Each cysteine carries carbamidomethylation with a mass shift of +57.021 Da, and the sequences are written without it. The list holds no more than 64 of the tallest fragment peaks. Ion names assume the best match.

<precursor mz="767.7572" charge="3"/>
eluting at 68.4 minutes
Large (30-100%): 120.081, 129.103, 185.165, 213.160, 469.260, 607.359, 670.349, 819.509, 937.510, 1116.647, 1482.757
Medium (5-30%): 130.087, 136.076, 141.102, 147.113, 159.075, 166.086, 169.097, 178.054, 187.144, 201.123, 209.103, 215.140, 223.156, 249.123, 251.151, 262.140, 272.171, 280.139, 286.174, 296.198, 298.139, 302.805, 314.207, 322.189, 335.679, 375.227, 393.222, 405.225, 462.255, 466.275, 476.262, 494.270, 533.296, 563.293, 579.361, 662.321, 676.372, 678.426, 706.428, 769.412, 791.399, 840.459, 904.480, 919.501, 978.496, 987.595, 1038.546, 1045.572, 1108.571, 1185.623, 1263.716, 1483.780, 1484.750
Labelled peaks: 937.510: y9+, 185.165: a2+, 120.081: Imm-F, 469.260: y9++, 819.509: b8+, 1116.647: b11+, 213.160: b2+, 670.349: y6+, 129.103: y1-H2O+, 1482.757: y14+, 706.428: b7+, 840.459: y8+, 209.103: internal AH, 533.296: y5+, 169.097: internal PA, 769.412: y7+, 147.113: y1+, 187.144: internal TL-CO, 280.139: internal AAH, 322.189: internal AHL, 393.222: internal LAAH, 462.255: y4+, 314.207: b3+, 296.198: b3-H2O+, 251.151: internal HL, 987.595: b10+, 130.087: y1-NH3+, 476.262: internal PAVHA, 223.156: internal HL-CO, 678.426: a7+, 215.140: internal TL, 405.225: internal PAVH, 298.139: internal PAE, 1038.546: y10+, 1263.716: b12+, 141.102: internal PA-CO, 1185.623: y11+, 919.501: y9-H2O+, 201.123: internal VT, 563.293: internal PAVHAS, 262.140: y2+, 159.075: internal AS, 286.174: internal TLA, 249.123: internal FT, 335.679: y6++, 375.227: y3+
Proposed peptides:
1. LVTLAAHLPAEFTPAVHASLDK (confidence 99%)
PTMs: none
Chemical formula: C106H169N27O30
Monoisotopic mass: 2300.2529 Da
Precursor error: -1.3 ppm
Bond coverage: 16 of 21
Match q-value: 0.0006
Protein's organism: Homo sapiens
Observed mass: 2300.250 Da
Peptide ends: one end was not made by the enzyme
Residues whose order the peaks leave open: L1-V2, L4-H7, P9-A10

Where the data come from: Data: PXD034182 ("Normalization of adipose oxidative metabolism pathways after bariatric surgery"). Sampled organism(s): Homo sapiens. The sample: material: subcutaneous abdominal adipose tissue; clinical group: morbid obesity; time: baseline (at surgery). Protein cleavage by trypsin. Fragmentation was carried out by HCD, with Q Exactive HF as the instrument.